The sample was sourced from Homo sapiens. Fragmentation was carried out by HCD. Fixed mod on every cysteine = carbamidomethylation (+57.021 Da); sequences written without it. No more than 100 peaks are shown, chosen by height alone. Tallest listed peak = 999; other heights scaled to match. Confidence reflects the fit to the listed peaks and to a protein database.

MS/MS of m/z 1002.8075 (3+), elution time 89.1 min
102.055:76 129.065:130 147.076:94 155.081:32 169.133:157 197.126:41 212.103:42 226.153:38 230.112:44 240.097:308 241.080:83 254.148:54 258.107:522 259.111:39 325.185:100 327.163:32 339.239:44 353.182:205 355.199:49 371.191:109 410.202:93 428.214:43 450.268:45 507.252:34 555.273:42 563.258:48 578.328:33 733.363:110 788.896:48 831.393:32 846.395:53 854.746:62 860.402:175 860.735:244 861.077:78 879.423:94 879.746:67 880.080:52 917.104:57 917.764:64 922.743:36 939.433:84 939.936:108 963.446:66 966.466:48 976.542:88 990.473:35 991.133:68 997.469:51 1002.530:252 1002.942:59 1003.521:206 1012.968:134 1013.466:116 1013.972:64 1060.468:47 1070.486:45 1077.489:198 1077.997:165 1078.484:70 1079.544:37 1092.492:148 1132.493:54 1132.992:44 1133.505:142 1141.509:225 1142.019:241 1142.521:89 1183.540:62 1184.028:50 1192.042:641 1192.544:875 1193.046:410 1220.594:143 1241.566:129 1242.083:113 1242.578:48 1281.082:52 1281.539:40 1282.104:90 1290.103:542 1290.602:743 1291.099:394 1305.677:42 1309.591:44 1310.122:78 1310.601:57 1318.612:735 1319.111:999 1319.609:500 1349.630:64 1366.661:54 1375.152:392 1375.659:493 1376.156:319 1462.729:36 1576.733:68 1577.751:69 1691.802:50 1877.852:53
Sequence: EQLGPVTQEFWDNLEKETEGLRQEM
Match confidence: almost certain
Chemical formula: C130H200N34O46S | Monoisotopic mass: 3005.4077 Da | Source protein: Apolipoprotein A-I (APOA1, P02647) | Taxon: Homo sapiens
Matched peaks: 1319.111 [y22 2+ iso1], 1192.544 [y19 2+ iso1], 1290.602 [y21 2+ iso1], 1318.612 [y22 2+], 1192.042 [y19 2+], 1290.103 [y21 2+], 258.107 [b2], 1319.609 [y22 2+ iso2], 1375.659 [y23 2+ iso1], 1193.046 [y19 2+ iso2], 1291.099 [y21 2+ iso2], 1375.152 [y23 2+], 1376.156 [y23 2+ iso2], 240.097 [b2-H2O], 1142.019 [y18 2+ iso1], 1141.509 [y18 2+], 353.182 [b3-H2O], 1077.489 [y17 2+], 1077.997 [y17 2+ iso1], 169.133 [int PV-CO], 1092.492 [y9], 1220.594 [y10], 1012.968 [y16 2+], 1241.566 [y20 2+], 1013.466 [y16 2+ iso1], 733.363 [y6], 371.191 [b3], 939.936 [y15 2+ iso1], 410.202 [b4-H2O], 1142.521 [y18 2+ iso2], 939.433 [y15 2+], 241.080 [b2-NH3], 102.055 [a1], 963.446 [y8], 1013.972 [y16 2+ iso2], 1349.630 [y11], 1183.540 [y19-NH3 2+], 917.104 [y23 3+], 254.148 [int GPV], 1877.852 [y15], 846.395 [y14 2+], 355.199 [int GPVT], 563.258 [y4], 230.112 [a2], 428.214 [b4], 555.273 [int PVTQE], 197.126 [int PV], 259.111 [b2 iso1], 507.252 [b5-H2O], 155.081 [int GP]